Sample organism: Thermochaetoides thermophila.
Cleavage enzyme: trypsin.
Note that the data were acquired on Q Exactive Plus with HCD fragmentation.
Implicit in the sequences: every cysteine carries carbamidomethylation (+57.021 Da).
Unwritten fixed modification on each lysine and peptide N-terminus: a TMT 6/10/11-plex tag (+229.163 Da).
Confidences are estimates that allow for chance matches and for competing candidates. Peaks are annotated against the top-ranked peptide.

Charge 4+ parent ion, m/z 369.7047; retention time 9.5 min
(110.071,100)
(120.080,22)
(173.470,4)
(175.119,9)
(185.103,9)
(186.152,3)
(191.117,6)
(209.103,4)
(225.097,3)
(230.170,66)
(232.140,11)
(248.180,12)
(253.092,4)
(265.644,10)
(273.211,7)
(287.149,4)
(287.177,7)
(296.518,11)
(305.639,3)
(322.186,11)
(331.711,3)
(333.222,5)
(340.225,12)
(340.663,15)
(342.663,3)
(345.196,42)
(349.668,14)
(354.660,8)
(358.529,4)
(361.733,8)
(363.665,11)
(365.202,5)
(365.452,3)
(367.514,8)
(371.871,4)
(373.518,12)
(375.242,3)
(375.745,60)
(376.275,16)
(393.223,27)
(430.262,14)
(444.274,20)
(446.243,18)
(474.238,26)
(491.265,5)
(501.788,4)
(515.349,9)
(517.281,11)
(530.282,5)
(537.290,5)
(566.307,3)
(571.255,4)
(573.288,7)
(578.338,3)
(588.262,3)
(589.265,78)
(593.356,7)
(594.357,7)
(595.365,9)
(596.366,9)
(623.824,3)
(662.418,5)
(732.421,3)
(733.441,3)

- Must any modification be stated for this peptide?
  None.

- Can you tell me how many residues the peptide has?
  A total of 8 residues.

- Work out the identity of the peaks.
  376.28: y(1), 340.23: y(3)²⁺, 375.75: y(4)²⁺, 444.27: y(5)²⁺, 296.52: y(5)³⁺, 501.79: y(6)²⁺, 566.31: y(7)²⁺, 345.20: b(1), 474.24: b(2), 589.27: b(3), 363.67: b(4)²⁺, 367.51: b(7)³⁺, 515.35: y(2)-NH3, 662.42: y(3)-NH3, 331.71: y(3)-NH3²⁺, 571.26: b(3)-H2O, 354.66: b(4)-H2O²⁺, 446.24: a(2), 365.20: precursor-H2O⁴⁺, 365.45: precursor-NH3⁴⁺, 209.10: internal HA, 225.10: internal DH-CO, 253.09: internal DH, 110.07: imm(H), 120.08: imm(F), 230.17: intact tag

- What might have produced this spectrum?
  DEDHAFRK (very high)

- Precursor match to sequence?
  -2.5 ppm, based on a calculated m/z of 369.7056.